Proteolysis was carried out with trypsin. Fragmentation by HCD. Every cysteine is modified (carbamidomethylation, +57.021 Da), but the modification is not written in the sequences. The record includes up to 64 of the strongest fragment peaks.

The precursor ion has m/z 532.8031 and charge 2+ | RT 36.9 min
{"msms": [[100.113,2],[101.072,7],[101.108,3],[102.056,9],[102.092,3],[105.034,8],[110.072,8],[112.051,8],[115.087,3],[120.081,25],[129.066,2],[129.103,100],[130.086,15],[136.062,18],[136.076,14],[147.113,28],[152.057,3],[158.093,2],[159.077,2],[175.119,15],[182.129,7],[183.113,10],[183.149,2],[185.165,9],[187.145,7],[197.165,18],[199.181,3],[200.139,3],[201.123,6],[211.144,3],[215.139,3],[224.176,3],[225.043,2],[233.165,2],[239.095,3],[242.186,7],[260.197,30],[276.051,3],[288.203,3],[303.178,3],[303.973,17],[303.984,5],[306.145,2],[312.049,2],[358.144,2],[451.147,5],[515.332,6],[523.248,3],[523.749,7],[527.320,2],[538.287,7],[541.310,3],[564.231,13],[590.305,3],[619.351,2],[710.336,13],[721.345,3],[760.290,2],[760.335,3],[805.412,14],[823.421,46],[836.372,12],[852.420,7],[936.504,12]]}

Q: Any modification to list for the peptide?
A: No modifications to list.

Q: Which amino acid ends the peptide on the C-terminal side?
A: The residue is lysine (K).

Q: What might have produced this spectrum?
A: KILGDYDIK 0.99

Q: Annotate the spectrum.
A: a1+ at 101.11, y1-H2O+ at 129.10, y1-NH3+ at 130.09, Imm-Y at 136.08, y1+ at 147.11, b2-H2O+ at 224.18, b2+ at 242.19, y2+ at 260.20, internal-GDYD at 451.15, b5+ at 527.32, y4+ at 538.29, y6+ at 710.34, b7+ at 805.41, y7+ at 823.42, y8+ at 936.50

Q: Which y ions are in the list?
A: y1, y2, y4, y6, y7 and y8.